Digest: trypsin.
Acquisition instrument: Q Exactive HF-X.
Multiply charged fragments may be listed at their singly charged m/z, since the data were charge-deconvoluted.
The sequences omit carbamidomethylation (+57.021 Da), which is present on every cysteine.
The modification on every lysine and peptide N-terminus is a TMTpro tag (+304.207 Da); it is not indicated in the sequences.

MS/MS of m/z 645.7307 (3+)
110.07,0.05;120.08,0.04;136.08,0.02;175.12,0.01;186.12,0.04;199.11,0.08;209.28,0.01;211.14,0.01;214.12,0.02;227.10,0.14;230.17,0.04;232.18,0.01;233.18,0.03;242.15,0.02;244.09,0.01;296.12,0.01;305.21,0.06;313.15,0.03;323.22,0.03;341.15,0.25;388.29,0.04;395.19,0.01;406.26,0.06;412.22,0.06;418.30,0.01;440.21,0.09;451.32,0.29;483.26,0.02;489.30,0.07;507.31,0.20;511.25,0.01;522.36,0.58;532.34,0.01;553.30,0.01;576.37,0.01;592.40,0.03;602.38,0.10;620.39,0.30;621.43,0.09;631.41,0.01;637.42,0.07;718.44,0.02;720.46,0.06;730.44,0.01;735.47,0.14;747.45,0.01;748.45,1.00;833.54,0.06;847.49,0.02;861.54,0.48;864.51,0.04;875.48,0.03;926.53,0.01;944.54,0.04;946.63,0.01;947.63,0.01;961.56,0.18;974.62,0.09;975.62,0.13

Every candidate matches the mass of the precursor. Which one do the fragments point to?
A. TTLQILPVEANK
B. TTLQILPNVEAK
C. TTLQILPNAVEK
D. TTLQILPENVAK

D
Matched b and y ions per candidate: 9 for A, 10 for B, 9 for C and 12 for D.

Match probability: 99%
Assignments:
internal NV-CO: 186.12
internal PE-CO: 199.11
internal LP: 211.14
internal NV: 214.12
internal PE: 227.10
internal LQ: 242.15
internal EN: 244.09
cleaved tag: 305.21
internal PEN: 341.15
b1+: 406.26
internal PENV: 440.21
y1+: 451.32
b2-H2O+: 489.30
b2+: 507.31
internal PENVA: 511.25
y2+: 522.36
a3+: 592.40
b3-H2O+: 602.38
b3+: 620.39
y3+: 621.43
y4-NH3+: 718.44
a4+: 720.46
b4-H2O+: 730.44
y4+: 735.47
b4+: 748.45
a5+: 833.54
y5-NH3+: 847.49
b5+: 861.54
y5+: 864.51
y6-NH3+: 944.54
a6+: 946.63
a6+ isotope: 947.63
y6+: 961.56
b6+: 974.62